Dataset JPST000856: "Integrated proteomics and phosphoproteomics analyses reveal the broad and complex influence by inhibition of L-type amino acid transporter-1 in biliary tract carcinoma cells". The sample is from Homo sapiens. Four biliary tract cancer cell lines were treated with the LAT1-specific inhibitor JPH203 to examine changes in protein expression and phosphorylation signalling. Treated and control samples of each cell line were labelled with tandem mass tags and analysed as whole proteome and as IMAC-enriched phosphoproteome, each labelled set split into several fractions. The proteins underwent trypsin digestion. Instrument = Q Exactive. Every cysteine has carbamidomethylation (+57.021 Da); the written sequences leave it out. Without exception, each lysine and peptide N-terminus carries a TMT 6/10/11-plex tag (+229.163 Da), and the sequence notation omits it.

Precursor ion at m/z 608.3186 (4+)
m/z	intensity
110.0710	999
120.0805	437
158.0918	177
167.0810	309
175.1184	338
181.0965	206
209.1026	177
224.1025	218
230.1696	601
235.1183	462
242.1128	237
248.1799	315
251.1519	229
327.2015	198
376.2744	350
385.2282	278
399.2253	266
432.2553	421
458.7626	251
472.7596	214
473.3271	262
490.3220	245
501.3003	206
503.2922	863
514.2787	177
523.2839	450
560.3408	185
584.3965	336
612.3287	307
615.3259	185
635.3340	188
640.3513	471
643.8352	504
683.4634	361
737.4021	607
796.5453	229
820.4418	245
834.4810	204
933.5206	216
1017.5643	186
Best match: RDQPAFTPSGILT(+79.97)PHALGSR (confidence 0.99)
Calculated monoisotopic mass: 2429.2419 Da
Error: +1.4 ppm
Share of listed intensity explained: 69%
Order not fixed by the main ion series: R1-D2, Q3-A5, P8-S9, I11-T13, L17-S19
Assigned peaks:
ion	m/z
immonium H	110.0710
immonium F	120.0805
y1-NH3	158.0918
y1	175.1184
HA internal	209.1026
PSG-H2O internal	224.1025
whole tag	230.1696
PH internal	235.1183
PSG internal	242.1128
b2++	251.1519
b5++	399.2253
y4	432.2553
b6++	472.7596
b2	501.3003
y5	503.2922
b7-H2O++	514.2787
b7++	523.2839
b3-NH3	612.3287
b9++	615.3259
y6	640.3513
b10++	643.8352
y7	737.4021
y8-H3PO4	820.4418
y9-H3PO4	933.5206